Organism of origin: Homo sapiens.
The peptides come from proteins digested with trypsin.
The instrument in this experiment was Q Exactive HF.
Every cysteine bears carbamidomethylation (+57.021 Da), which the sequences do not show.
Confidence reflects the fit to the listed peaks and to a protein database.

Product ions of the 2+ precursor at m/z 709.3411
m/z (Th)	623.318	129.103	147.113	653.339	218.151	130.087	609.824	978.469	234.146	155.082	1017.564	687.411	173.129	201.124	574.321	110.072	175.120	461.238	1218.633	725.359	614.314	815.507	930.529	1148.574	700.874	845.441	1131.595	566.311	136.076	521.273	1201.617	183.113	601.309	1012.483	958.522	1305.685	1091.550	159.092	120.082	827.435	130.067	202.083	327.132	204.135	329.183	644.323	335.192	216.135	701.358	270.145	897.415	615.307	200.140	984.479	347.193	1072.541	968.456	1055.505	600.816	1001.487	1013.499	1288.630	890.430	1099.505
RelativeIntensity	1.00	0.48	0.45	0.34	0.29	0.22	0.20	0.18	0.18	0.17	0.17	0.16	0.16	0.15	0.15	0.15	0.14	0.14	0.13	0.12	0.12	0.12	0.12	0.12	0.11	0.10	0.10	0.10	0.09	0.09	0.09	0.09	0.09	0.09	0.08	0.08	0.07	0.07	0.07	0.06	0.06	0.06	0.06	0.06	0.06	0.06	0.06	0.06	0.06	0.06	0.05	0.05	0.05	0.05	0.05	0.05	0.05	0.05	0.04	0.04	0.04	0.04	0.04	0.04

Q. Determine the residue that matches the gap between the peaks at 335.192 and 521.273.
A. The spacing of 186.081 matches tryptophan (W), whose residue mass is 186.079.

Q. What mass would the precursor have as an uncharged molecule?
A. Using (m/z − 1.00728) × 2, the mass is 1416.668 Da.

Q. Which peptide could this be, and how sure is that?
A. GDPGLGERDWTSK
How sure: almost certain
Also possible: none in contention

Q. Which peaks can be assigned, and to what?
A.
623.318  y11++
129.103  y1-H2O
147.113  y1
130.087  y1-NH3
978.469  y8
234.146  y2
614.314  y11-H2O++
1148.574  y10
521.273  y4
1091.550  y9
159.092  immonium W
327.132  b4
335.192  y3
216.135  y2-H2O
897.415  b9

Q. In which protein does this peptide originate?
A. 182 kDa tankyrase-1-binding protein (TNKS1BP1, Q9C0C2), residues 765 to 777.

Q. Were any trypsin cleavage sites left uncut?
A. 1 missed, following R8.